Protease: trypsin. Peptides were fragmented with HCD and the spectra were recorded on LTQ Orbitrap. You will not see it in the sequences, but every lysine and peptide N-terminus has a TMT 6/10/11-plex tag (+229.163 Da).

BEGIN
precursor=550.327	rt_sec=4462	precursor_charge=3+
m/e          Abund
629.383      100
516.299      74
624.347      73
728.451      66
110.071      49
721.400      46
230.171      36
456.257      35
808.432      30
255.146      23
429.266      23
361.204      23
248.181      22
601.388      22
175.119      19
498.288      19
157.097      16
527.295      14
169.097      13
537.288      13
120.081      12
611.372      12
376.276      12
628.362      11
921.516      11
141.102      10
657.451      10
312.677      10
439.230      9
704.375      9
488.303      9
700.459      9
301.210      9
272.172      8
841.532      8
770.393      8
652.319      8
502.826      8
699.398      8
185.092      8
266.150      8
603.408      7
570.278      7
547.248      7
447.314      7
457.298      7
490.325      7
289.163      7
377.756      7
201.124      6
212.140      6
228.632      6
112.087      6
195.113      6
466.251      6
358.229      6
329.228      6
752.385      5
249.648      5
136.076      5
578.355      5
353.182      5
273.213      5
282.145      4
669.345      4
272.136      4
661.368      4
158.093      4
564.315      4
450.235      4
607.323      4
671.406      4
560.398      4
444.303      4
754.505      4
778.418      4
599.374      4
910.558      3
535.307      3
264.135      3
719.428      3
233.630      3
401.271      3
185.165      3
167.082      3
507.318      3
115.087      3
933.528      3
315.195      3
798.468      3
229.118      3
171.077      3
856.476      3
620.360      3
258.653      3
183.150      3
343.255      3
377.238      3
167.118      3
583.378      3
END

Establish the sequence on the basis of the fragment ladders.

Given a precursor m/z of 550.327 and a charge of 3+, the neutral mass equals 1647.959 Da.

y ladder as read from the C-terminus, with water plus a proton (19.018) as the base:
y1 175.119: +156.101 = R
y2 272.172: +97.053 = P
y4 456.257: +184.085 = maybe P + S; order not shown
y5 527.295: +71.038 = A
y6 624.347: +97.052 = P
y7 721.400: +97.053 = P
y8 808.432: +87.032 = S
y9 921.516: +113.084 = L/I
The gap from the last y ion to the whole peptide (MH+) is 727.45, which corresponds to unidentified residues

The b-ion series, read from the N-terminus, with a start of 1.007 (one proton):
b1 301.210: +300.203 = A with the terminal +229.16
b2 429.266: +128.056 = Q
b3 516.299: +87.033 = S
b4 629.383: +113.084 = L/I
b5 728.451: +99.068 = V
b6 841.532: +113.081 = L/I

These singly charged ions give only part of the sequence: AQSLVLSPPA[184.085 Da]PR. L is written for L/I.

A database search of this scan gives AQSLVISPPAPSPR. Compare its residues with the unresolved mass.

The gap of 184.085 is PS, calculated 184.085.
Peptide mass: 1647.951 Da (calculated).

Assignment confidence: 99%
Peaks accounted for: Imm-R-NH3 = 112.087; int PA-CO = 141.102; int SP-CO = 157.097; y1-NH3 = 158.093; int SP-H2O = 167.082; int PP-CO = 167.118; int PA = 169.097; y1 = 175.119; int SP = 185.092; int PP = 195.113; int SL = 201.124; y4^2+ = 228.632; whole tag = 230.171; y2-NH3 = 255.146; int SPP-H2O = 264.135; int PPA = 266.150; y2 = 272.172; a1 = 273.213; int SPP = 282.145; b1 = 301.210; y6^2+ = 312.677; int SPPA = 353.182; y7^2+ = 361.204; a2 = 401.271; b2 = 429.266; y4-NH3 = 439.230; int PPAPS = 450.235; y4 = 456.257; a3 = 488.303; b3-H2O = 498.288; b3 = 516.299; y5 = 527.295; a4 = 601.388; y6-NH3 = 607.323; b4-H2O = 611.372; y6 = 624.347; b4 = 629.383; a5 = 700.459; y7-NH3 = 704.375; y7 = 721.400; b5 = 728.451; y8 = 808.432; b6 = 841.532; b7-H2O = 910.558; y9 = 921.516